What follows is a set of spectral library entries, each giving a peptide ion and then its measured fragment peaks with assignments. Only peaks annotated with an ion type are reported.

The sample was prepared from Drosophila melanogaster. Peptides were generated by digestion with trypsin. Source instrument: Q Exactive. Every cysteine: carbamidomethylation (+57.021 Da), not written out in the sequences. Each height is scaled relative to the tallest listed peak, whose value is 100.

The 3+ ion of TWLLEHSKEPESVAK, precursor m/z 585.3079
	102.056[10] (imm(E))
	110.071[13] (imm(H))
	129.102[47] (y1-H2O)
	130.086[13] (y1-NH3)
	147.113[18] (y1)
	218.150[12] (y2)
	260.140[44] (a2)
	288.134[33] (b2)
	404.250[4] (y4)
	547.285[5] (y10-H2O++)
	611.810[10] (y11-H2O++)
	630.341[15] (y6)
	677.353[26] (y12++)
	974.511[5] (y9)
	1111.577[20] (y10)
	1466.786[100] (y13)
Confidence in the match: very strong

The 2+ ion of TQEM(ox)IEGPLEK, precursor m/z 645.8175
	101.070[46] (imm(Q))
	102.056[7] (imm(E))
	129.102[16] (y1-H2O)
	147.113[30] (y1)
	212.103[6] (b2-H2O)
	213.088[7] (b2-NH3)
	230.114[83] (b2)
	276.156[9] (y2)
	359.157[12] (b3)
	506.192[17] (b4)
	543.315[100] (y5)
	654.350[13] (y6-H2O)
	672.357[62] (y6)
	932.480[13] (y8)
	1061.515[60] (y9)
Confidence in the match: very strong